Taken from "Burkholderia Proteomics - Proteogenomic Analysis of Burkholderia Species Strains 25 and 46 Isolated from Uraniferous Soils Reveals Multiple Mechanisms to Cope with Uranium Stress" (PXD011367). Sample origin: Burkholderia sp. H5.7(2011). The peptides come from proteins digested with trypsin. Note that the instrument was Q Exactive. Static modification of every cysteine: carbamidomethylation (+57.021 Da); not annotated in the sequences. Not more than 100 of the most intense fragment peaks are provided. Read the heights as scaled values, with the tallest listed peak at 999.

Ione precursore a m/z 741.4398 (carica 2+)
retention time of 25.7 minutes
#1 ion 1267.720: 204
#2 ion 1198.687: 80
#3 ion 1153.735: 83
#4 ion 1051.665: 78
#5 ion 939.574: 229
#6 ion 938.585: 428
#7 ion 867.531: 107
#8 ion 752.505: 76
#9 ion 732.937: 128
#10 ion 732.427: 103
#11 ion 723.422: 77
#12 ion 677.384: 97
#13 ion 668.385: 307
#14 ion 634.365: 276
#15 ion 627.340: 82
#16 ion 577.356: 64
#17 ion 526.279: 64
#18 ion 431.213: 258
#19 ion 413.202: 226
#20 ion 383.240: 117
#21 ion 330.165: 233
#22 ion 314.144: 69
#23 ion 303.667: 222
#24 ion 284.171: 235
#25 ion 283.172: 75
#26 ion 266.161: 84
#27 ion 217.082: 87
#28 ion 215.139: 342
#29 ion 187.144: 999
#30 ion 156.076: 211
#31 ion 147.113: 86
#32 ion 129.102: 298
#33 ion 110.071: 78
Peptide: TIDTIADKKIVHK - 99%
PTMs: none
Elemental formula: C66H116N18O20
Monoisotopic mass: 1480.8613 Da
Precursor mass error: +2.5 ppm
Matched intensity: 80%
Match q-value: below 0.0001
Precursor neutral mass: 1480.865 Da
Peak labels: y1 +K = 147.113 | y2 +H = 284.171 | y3 +V = 383.240 | y6 +KKI = 752.505 | y7 +D = 867.531 | y8 +A = 938.585 | y9 +I = 1051.665 | y11 +DT = 1267.720 | y11²⁺ = 634.365 | b2 +TI = 215.139 | b3 +D = 330.165 | b4 +T = 431.213 | b11 = 1198.687 | b12²⁺ +H = 668.385 | y1-H2O = 129.102 | y2-H2O = 266.161 | b4-H2O = 413.202 | b5-H2O = 526.279 | a2 = 187.144 | parent-H2O²⁺ = 732.427 | parent-NH3²⁺ = 732.937 | DT internal = 217.082 | imm. H = 110.071